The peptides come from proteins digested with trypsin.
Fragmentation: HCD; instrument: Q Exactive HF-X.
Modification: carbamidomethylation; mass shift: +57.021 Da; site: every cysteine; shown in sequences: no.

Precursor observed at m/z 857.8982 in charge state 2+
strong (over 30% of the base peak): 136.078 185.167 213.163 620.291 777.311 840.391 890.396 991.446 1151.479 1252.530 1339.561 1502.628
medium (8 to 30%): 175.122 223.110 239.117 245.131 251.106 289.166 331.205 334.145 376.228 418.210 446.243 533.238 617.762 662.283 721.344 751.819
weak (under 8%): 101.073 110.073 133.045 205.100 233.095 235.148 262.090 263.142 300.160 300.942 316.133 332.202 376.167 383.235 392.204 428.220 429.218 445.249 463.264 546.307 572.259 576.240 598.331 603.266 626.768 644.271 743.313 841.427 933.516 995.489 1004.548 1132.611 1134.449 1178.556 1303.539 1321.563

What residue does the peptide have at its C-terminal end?
Arginine (R)

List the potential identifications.
LVYSTCTIDEDENR (almost certain, 99%)

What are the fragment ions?
175.122,y(1)+
289.166,y(2)+
418.210,y(3)+
533.238,y(4)+
662.283,y(5)+
777.311,y(6)+
890.396,y(7)+
991.446,y(8)+
1151.479,y(9)+
576.240,y(9)++
1252.530,y(10)+
626.768,y(10)++
1339.561,y(11)+
1502.628,y(12)+
751.819,y(12)++
213.163,b(2)+
376.228,b(3)+
463.264,b(4)+
644.271,y(5)-H2O+
1134.449,y(9)-NH3+
617.762,y(10)-H2O++
445.249,b(4)-H2O+
185.167,a(2)+
223.110,internal-YS-CO
233.095,internal-YS-H2O
235.148,internal-VY-CO
251.106,internal-YS
262.090,internal-TC
263.142,internal-VY
133.045,Imm-C(cam)
136.078,Imm-Y

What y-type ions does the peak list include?
y1, y2, y3, y4, y5, y6, y7, y8, y9, y10, y11 and y12.

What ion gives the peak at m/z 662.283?
The ion y(5)+ accounts for m/z 662.283: the last 5 residues (EDENR), charge 1+.